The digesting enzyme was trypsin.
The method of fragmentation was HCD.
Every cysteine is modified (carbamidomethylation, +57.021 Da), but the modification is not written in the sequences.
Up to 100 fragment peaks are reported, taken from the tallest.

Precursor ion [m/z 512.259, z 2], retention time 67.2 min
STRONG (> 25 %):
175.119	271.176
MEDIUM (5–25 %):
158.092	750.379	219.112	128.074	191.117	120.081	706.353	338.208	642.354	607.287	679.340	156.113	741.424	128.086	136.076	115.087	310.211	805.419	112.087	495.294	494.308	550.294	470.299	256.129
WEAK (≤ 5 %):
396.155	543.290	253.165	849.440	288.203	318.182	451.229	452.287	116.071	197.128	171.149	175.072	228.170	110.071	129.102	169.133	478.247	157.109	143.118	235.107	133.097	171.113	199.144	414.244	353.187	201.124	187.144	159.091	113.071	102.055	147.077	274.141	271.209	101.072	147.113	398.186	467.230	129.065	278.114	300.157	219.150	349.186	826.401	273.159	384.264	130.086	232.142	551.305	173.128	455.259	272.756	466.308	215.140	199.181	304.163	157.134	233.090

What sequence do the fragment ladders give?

The precursor appears at m/z 512.259 with charge 2+; its neutral mass is 1022.503 Da.

y series, read from the C-terminus, beginning at water plus a proton (19.018):
y1 175.119: +156.101 = R
y2 304.163: +129.044 = E
y3 451.229: +147.066 = F
y4 550.294: +99.065 = V
y5 679.340: +129.046 = E
y6 750.379: +71.039 = A
y7 849.440: +99.061 = V
Last y -> MH+ (whole peptide): 174.07 = a mass that would fit S + S

Start at 1.007 (a proton) and follow the b series from the N-terminus:
b2 175.072: +174.065 = a mass that would fit S + S
b3 274.141: +99.069 = V

What the steps support is [174.065]VAEVFER; they leave the rest open.

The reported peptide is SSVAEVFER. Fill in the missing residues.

174.065 Da is SS, whose residues add up to 174.064.
Whole peptide: calculated 1022.503 Da, measured 1022.503.

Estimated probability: 0.99
Peaks accounted for: immonium E (102.055), immonium R-NH3 (112.087), immonium F (120.081), a2 (147.077), y1-H2O (157.109), y1-NH3 (158.092), b2 (175.072), y1 (175.119), b3-H2O (256.129), b3 (274.141), VAE internal (300.157), y2 (304.163), y3 (451.229), y4 (550.294), y5 (679.340), y6 (750.379), y7 (849.440)